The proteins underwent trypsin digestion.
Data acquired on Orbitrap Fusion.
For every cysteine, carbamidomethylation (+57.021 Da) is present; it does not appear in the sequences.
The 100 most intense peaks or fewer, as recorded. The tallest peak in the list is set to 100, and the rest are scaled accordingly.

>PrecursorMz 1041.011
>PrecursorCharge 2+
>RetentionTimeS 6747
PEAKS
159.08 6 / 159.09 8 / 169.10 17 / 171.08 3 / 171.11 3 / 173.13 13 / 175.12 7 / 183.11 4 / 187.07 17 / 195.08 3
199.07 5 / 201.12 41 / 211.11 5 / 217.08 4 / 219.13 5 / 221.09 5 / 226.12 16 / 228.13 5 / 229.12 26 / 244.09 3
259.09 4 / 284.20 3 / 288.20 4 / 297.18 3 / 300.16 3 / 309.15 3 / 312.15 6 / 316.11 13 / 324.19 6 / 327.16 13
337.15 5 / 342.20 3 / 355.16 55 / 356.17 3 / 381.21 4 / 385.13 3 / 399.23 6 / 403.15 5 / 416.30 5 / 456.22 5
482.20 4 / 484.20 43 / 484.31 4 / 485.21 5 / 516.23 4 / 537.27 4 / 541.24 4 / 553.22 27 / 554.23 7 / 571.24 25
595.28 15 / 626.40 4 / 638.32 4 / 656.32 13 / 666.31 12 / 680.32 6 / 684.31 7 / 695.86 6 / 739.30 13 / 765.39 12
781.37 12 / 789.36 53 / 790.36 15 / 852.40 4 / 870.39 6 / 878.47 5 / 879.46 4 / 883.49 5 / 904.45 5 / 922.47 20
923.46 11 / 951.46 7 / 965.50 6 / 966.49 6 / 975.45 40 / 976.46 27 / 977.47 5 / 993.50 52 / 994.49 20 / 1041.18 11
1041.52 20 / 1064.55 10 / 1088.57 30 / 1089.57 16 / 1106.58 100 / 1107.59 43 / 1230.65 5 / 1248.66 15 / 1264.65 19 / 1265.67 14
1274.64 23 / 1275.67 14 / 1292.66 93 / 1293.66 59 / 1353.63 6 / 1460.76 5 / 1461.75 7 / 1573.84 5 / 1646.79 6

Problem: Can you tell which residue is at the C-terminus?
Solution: Serine, i.e. S.

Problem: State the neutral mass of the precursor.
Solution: Take the m/z, subtract 1.00728, multiply what remains by 2, and you get 2080.007 Da.

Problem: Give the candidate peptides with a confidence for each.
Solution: EVLGLTGDHAIWPAGEESLS (prob. 0.99)

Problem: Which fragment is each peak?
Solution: 219.13 (y2+); 789.36 (y8+); 975.45 (y9+); 229.12 (b2+); 342.20 (b3+); 399.23 (b4+); 922.47 (b9+); 993.50 (b10+); 1106.58 (b11+); 1292.66 (b12+); 1460.76 (b14+); 1646.79 (b16+); 211.11 (b2-H2O+); 324.19 (b3-H2O+); 381.21 (b4-H2O+); 904.45 (b9-H2O+); 1088.57 (b11-H2O+); 1274.64 (b12-H2O+); 201.12 (a2+); 965.50 (a10+); 159.08 (internal TG); 169.10 (internal PA); 171.11 (internal LG); 187.07 (internal GE); 199.07 (internal ES-H2O); 217.08 (internal ES); 226.12 (internal PAG); 259.09 (internal EE); 284.20 (internal LGL); 316.11 (internal GEE); 355.16 (internal PAGE); 403.15 (internal GEES); 484.20 (internal PAGEE); 571.24 (internal PAGEES); 159.09 (W immonium); 485.21 (internal PAGEE M+1); 790.36 (y8+ M+1); 923.46 (b9+ M+1); 976.46 (y9+ M+1); 994.49 (b10+ M+1); 1089.57 (b11-H2O+ M+1); 1107.59 (b11+ M+1); 1293.66 (b12+ M+1); 1461.75 (b14+ M+1)

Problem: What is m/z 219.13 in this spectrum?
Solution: The peak at m/z 219.13 is the ion y2+, which here means the last 2 residues (LS), charge 1+.